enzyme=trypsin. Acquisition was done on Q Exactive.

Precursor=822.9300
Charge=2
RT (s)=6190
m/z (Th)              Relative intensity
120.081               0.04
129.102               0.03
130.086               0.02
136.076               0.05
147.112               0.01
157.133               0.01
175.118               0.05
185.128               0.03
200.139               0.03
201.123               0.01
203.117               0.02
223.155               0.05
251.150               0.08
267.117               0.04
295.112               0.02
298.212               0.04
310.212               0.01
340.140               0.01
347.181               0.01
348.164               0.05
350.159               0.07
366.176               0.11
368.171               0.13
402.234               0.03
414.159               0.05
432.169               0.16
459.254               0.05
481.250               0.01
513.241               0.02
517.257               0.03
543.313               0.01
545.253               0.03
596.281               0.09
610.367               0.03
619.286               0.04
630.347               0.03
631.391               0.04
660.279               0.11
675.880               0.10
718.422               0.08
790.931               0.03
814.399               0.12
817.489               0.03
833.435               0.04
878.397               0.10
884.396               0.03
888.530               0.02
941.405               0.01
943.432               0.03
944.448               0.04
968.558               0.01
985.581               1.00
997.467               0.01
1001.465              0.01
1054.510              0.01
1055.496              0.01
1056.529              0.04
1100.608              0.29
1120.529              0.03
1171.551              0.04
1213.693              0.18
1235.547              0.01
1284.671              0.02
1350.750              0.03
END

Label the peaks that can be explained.
175.12 is y1 +R | 631.39 is y5 | 718.42 is y6 +S | 817.49 is y7 +V | 888.53 is y8 +A | 985.58 is y9 +P | 1100.61 is y10 +D | 1213.69 is y11 +L | 1350.75 is y12 +H | 675.88 is y12^2 | 295.11 is b2 +M[+15.9949]F | 432.17 is b3 +H | 545.25 is b4 +L | 660.28 is b5 +D | 968.56 is y9-NH3 | 368.17 is b3-CH4SO | 414.16 is b3-H2O | 596.28 is b5-CH4SO | 267.12 is a2 | 517.26 is a4 | 790.93 is precursor-CH4SO^2 | 223.16 is HL-CO internal | 251.15 is HL internal | 310.21 is PVL internal | 366.18 is HLD internal | 513.24 is FHLD internal | 120.08 is Imm-F

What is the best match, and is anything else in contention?
M[+15.9949]FHLDPAVSPVLFR [0.99]
Another precursor seems to contribute: AILLDLEPGTM[+15.9949]DSVR [z=2] - 185.13 is b2 | 298.21 is b3 | 878.40 is y8 | 1120.53 is y10 | 1235.55 is y11